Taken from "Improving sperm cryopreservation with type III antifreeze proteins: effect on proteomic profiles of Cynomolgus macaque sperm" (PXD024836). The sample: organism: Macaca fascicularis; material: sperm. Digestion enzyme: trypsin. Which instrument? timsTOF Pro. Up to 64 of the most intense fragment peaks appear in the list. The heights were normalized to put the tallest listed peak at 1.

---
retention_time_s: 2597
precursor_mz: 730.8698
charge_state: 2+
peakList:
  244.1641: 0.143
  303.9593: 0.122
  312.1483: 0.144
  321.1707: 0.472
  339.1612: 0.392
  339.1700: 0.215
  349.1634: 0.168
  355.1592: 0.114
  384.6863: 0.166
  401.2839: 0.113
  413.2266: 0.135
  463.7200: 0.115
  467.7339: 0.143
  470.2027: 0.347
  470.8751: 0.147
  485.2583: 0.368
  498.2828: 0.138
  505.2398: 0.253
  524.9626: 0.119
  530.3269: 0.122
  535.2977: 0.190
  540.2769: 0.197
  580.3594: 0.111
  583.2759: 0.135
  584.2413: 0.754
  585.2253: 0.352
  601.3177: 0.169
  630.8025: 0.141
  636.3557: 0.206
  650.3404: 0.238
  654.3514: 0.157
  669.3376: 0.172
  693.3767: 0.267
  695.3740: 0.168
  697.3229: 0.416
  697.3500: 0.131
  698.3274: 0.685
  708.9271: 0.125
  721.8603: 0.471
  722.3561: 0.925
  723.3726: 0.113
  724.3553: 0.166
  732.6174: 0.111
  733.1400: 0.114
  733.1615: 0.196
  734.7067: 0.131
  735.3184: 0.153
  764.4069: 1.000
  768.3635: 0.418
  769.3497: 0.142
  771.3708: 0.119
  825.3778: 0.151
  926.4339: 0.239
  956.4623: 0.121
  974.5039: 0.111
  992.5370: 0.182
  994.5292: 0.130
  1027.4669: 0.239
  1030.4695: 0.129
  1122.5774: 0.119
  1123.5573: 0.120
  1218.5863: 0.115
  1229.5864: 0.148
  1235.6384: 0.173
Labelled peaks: {"y3 +SSK": 321.17, "y5 +TL": 535.30, "y6 +T": 636.36, "y7 +G": 693.38, "y8 +A": 764.41, "y11 +MNI": 1122.58, "y12 +L": 1235.64, "b3 +QD[Dehydrated]L": 339.17, "b4 +M": 470.20, "b5 +N": 584.24, "b6 +I": 697.32, "b7 +A": 768.36, "b8 +G": 825.38, "b9 +T": 926.43, "b10 +T": 1027.47, "y10-NH3": 974.50, "b11-NH3": 1123.56, "a6": 669.34, "precursor-H2O++": 721.86, "precursor-NH3++": 722.36}
ID: QD[Dehydrated]LMNIAGTTLSSK
Confidence: 85%
Could also be: anything else (15%)
Formula: C61H105N17O22S
Calculated mass: 1459.7341 Da
Mass error: -6.2 ppm
Share of listed intensity explained: 48%
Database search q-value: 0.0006
Order taken from the database: Q1-D2, S12-K14